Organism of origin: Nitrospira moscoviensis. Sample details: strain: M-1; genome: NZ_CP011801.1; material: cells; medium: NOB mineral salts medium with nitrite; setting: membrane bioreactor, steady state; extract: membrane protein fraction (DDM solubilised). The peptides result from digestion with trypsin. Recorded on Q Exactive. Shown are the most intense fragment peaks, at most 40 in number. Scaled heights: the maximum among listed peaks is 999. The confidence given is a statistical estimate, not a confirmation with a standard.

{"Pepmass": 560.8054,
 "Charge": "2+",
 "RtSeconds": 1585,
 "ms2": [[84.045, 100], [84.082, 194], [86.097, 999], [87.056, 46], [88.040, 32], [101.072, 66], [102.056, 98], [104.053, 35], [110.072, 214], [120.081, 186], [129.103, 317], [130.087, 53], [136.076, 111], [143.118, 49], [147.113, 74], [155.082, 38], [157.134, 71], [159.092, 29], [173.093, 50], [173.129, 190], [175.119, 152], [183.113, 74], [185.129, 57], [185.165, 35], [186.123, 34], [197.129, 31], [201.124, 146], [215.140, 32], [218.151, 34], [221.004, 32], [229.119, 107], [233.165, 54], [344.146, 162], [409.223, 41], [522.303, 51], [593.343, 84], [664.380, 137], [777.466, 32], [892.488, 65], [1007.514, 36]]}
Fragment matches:
mz,ion
86.097,immonium L/I
88.040,immonium D
136.076,immonium Y
157.134,int(LA-CO)
175.119,y1
185.129,int(LA)
201.124,a2
229.119,b2
344.146,b3
409.223,y3
522.303,y4
593.343,y5
664.380,y6
777.466,y7
892.488,y8
1007.514,y9
Possible peptides:
- LDDLAALAYR (very high)
Modifications: none
Elemental formula: C50H81N13O16
Monoisotopic mass: 1119.5924 Da
Precursor mass error: +3.4 ppm
Matched intensity: 52%
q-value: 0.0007
From protein: Viral histone-like protein (hupB, A0A0K2GIF8)
Position in protein: 29-38